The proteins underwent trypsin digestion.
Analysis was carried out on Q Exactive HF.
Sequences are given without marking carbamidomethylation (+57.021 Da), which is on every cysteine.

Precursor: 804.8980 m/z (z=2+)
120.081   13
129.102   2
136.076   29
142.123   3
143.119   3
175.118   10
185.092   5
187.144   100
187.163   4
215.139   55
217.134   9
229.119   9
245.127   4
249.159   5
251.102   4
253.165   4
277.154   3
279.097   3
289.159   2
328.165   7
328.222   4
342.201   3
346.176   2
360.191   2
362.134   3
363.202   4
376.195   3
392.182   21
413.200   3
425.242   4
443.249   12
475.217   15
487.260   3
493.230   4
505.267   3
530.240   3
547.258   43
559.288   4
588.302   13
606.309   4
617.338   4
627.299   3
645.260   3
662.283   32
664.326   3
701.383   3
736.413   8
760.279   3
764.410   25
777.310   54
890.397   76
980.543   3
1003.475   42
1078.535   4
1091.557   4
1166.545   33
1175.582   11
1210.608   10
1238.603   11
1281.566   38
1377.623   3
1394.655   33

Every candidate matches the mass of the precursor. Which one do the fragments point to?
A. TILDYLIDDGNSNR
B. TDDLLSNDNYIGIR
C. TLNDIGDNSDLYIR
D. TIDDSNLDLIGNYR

A, that is, TILDYLIDDGNSNR.

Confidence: 0.99
Ion assignments: {"175.118": "y1+", "289.159": "y2+", "376.195": "y3+", "547.258": "y5+", "662.283": "y6+", "777.310": "y7+", "890.397": "y8+", "1003.475": "y9+", "1166.545": "y10+", "1281.566": "y11+", "1394.655": "y12+", "215.139": "b2+", "328.222": "b3+", "443.249": "b4+", "606.309": "b5+", "530.240": "y5-NH3+", "645.260": "y6-NH3+", "760.279": "y7-NH3+", "493.230": "y9-H2O++", "1377.623": "y12-NH3+", "425.242": "b4-H2O+", "588.302": "b5-H2O+", "701.383": "b6-H2O+", "187.144": "a2+", "229.119": "internal-LD", "249.159": "internal-YL-CO", "251.102": "internal-DY-CO", "277.154": "internal-YL", "279.097": "internal-DY", "342.201": "internal-ILD", "392.182": "internal-LDY", "505.267": "internal-ILDY", "136.076": "imm. Y"}